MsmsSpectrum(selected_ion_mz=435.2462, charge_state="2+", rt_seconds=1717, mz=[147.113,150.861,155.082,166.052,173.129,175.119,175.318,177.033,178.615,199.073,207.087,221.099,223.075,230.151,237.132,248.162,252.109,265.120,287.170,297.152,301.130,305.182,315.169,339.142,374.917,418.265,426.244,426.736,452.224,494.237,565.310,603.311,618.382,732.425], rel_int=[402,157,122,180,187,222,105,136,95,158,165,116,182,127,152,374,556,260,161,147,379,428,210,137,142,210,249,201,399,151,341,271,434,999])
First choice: HNSLIGTK
Reliability: very high
PTMs: none; Monoisotopic mass: 868.4767 Da; Intensity explained: 61%; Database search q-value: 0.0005; From protein: Vigilin (HDLBP, Q00341); Residues: 665-672; Observed mass: 868.478 Da; Termini: one end was not made by the enzyme
Matched peaks:
732.425 → y7
252.109 → b2
618.382 → y6
305.182 → y3
147.113 → y1
452.224 → b4
248.162 → y2
565.310 → b5
426.244 → precursor-H2O++
418.265 → y4
315.169 → internal NSL
426.736 → precursor-NH3++
287.170 → y3-H2O
339.142 → b3
230.151 → y2-H2O

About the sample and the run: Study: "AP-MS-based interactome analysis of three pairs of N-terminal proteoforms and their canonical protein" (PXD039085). Sample species: Homo sapiens. Recorded for this sample: strain: HEK293T; material: cells (anti-FLAG pull-down from lysate); treatment: bait PAIP1-FLAG canonical (full-length). Digestion enzyme: trypsin. Instrument: Q Exactive HF; fragmentation: HCD.